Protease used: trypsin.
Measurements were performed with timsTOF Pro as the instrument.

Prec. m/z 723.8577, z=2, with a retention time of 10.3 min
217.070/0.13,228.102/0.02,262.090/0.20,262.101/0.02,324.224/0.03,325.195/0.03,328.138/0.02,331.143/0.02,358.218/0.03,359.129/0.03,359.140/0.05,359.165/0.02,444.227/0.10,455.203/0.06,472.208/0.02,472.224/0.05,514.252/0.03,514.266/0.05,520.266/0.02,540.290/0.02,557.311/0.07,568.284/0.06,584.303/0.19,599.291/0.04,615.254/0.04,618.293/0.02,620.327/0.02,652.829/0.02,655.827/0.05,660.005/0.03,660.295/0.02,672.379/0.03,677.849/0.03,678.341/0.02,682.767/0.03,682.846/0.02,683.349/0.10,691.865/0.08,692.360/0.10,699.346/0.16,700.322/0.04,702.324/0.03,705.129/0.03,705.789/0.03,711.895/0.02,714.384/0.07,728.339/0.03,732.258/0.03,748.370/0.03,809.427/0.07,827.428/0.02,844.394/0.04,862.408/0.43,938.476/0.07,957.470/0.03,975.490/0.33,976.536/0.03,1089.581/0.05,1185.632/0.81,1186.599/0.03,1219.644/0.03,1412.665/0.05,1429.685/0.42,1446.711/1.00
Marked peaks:
b2: 262.090
a3: 331.143
b3: 359.140
a4: 444.227
b4-NH3: 455.203
b4: 472.224
y4: 514.266
b5-NH3: 568.284
y10-H2O²⁺: 584.303
int. PIIYNA: 672.379
precursor-CH4SO²⁺: 691.865
precursor-CH4SO²⁺ 13C: 692.360
y6: 699.346
b6: 748.370
b7-H2O: 844.394
b7: 862.408
y8-H2O: 957.470
y8: 975.490
y10: 1185.632
precursor: 1446.711
What it could be: {"M[Oxidation]NPIIYNAHETK": "99%"}
Modifications: oxidation on M1
Precursor error: +2.5 ppm
Bond coverage: 6 of 11
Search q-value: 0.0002
From protein: Rhoptry neck protein 2 (PBANKA_1315700, A0A509APP0)
Taxon: Plasmodium berghei
Precursor neutral mass: 1445.701 Da